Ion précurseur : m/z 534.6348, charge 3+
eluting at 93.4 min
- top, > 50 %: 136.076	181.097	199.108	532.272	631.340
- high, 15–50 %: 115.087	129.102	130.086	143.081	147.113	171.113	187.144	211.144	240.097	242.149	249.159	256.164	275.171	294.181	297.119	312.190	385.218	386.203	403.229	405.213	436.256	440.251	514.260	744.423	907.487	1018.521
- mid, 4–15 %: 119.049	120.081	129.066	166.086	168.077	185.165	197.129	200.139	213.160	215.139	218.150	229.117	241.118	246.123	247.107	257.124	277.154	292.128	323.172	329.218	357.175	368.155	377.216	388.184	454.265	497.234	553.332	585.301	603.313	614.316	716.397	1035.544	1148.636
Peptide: AAIPTIQYLVEQGAK, 0.80; AALPTIQYLVEQGAK, 0.15
Leucine and isoleucine cannot be told apart here.
Peak labels under the best match: 115.09 = a2; 129.07 = internal GA; 129.10 = y1-H2O; 130.09 = y1-NH3; 136.08 = immonium Y; 143.08 = b2; 147.11 = y1; 171.11 = internal PT-CO; 181.10 = internal PT-H2O; 185.17 = internal LV-CO; 187.14 = internal TI-CO; 197.13 = internal TI-H2O; 199.11 = internal PT; 200.14 = y2-H2O; 211.14 = internal IP; 213.16 = internal LV; 215.14 = internal TI; 218.15 = y2; 229.12 = internal VE; 242.15 = internal IQ; 249.16 = internal YL-CO; 256.16 = b3; 257.12 = internal QGA; 275.17 = y3; 277.15 = internal YL; 292.13 = internal QY; 294.18 = internal IPT-H2O; 312.19 = internal IPT; 357.18 = internal VEQ; 385.22 = y4-H2O; 386.20 = y4-NH3; 403.23 = y4; 405.21 = internal IQY; 436.26 = b5-H2O; 440.25 = internal PTIQ; 454.27 = b5; 514.26 = y5-H2O; 532.27 = y5; 603.31 = internal PTIQY; 614.32 = y6-NH3; 631.34 = y6; 716.40 = internal PTIQYL; 744.42 = y7; 907.49 = y8; 1018.52 = y9-NH3; 1035.54 = y9; 1148.64 = y10

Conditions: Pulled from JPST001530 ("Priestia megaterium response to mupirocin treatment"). Species sampled: Priestia megaterium NBRC 15308 = ATCC 14581. Recorded for this sample: strain: NBRC 15308 (ATCC 14581). Proteins were proteolysed with trypsin. The instrument used was Q Exactive.